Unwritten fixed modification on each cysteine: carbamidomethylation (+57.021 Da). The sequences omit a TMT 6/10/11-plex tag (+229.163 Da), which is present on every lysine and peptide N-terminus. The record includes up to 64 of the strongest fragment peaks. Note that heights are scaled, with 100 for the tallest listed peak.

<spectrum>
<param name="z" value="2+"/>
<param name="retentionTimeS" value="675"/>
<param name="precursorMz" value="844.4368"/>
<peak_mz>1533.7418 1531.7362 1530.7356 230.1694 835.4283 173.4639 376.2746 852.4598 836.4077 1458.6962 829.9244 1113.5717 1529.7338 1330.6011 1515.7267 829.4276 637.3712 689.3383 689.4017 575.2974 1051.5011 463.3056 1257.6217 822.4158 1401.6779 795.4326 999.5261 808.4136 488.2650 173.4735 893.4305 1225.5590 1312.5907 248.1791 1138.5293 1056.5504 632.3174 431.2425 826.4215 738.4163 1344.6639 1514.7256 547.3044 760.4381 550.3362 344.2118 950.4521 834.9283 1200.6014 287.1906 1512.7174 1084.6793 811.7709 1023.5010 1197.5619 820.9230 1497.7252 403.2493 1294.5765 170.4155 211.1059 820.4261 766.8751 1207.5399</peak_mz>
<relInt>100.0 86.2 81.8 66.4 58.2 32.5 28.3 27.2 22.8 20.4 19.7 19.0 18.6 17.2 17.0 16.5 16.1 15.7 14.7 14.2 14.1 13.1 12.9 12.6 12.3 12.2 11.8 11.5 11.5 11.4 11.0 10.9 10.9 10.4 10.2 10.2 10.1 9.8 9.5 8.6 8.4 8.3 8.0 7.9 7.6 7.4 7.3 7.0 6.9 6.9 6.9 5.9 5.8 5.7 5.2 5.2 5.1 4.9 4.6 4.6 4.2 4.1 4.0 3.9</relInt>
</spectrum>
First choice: GGSGSGGFGGTSSSK [almost certain, 99%]
Modifications: only the fixed ones
Chemical formula: C64[13C]8H116N18[15N]2O26
Precursor mass error: +0.7 ppm
Explained intensity: 49%
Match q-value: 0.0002
Measured neutral mass: 1686.859 Da
Peak labels: cleaved tag (230.1694), b1 (287.1906), b2 (344.2118), y1 (376.2746), a3 (403.2493), b3 (431.2425), y2 (463.3056), b4 (488.2650), a5 (547.3044), y3 (550.3362), b5 (575.2974), b6 (632.3174), y4 (637.3712), b7 (689.3383), y5 (738.4163), y6 (795.4326), a8 (808.4136), prec-H2O²⁺ (835.4283), b8 (836.4077), y7 (852.4598), b9 (893.4305), b10 (950.4521), y8 (999.5261), a11 (1023.5010), b11 (1051.5011), y9 (1056.5504), y10 (1113.5717), b12 (1138.5293), a13 (1197.5619), y11 (1200.6014), b13-H2O (1207.5399), b13 (1225.5590), y12 (1257.6217), b14-H2O (1294.5765), b14 (1312.5907), y13 (1344.6639), y14 (1401.6779)

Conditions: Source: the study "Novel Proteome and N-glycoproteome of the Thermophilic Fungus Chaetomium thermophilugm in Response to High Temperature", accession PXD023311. Taxon: Thermochaetoides thermophila. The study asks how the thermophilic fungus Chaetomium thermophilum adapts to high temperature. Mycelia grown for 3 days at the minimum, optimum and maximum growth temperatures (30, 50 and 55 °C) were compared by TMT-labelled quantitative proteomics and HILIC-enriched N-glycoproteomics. Conditions of this sample: strain: CGMCC 3.17990; material: mycelium; medium: CCM medium; time: 3 days growth; temperature: 30, 50 and 55 °C mixed in one TMT set; fraction: 10. The protease here was trypsin. How were the spectra acquired? On Q Exactive Plus, using HCD.